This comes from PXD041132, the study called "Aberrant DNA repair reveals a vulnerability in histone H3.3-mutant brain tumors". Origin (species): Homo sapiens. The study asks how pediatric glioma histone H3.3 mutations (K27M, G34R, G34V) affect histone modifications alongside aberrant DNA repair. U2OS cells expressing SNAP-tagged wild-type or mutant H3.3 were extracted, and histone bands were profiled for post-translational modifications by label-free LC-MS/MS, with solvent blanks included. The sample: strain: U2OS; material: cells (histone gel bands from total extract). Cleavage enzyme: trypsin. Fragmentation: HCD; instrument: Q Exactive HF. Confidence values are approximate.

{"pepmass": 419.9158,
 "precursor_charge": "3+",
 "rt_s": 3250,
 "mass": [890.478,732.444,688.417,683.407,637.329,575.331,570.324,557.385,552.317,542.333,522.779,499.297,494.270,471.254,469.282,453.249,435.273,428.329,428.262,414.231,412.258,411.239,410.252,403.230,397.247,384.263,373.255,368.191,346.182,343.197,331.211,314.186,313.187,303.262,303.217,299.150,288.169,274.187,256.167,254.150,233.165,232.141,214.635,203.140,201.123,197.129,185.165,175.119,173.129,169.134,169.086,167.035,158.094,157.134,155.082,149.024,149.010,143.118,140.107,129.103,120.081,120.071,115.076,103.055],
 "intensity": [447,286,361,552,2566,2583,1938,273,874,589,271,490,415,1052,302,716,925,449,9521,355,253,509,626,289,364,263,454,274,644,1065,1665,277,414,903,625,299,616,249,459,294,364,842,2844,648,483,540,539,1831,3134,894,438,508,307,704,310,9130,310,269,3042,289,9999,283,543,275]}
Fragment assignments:
175.119	y1
232.141	y2
331.211	y3
428.262	y4
214.635	y4(2+)
575.331	y5
288.169	y5(2+)
688.417	y6
343.197	b3
414.231	b4
471.254	b5
570.324	b6
683.407	b7
158.094	y1-NH3
314.186	y3-NH3
410.252	y4-H2O
411.239	y4-NH3
453.249	b5-H2O
552.317	b6-H2O
542.333	a6
169.134	int. PV-CO
197.129	int. PV
254.150	int. PVG
256.167	int. AK[Propionyl]
313.187	int. K[Propionyl]AG
412.258	int. K[Propionyl]AGV
120.081	immonium F
Suggested sequence: SAK[Propionyl]AGVIFPVGR
P(correct): 85%
Other possibilities: other (confidence 15%)
Calculated mass: 1256.7241 Da; Mass error: +1.2 ppm; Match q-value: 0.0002; Taxon: Homo sapiens; Precursor neutral mass: 1256.726 Da; Order not shown by the fragments: S1-K3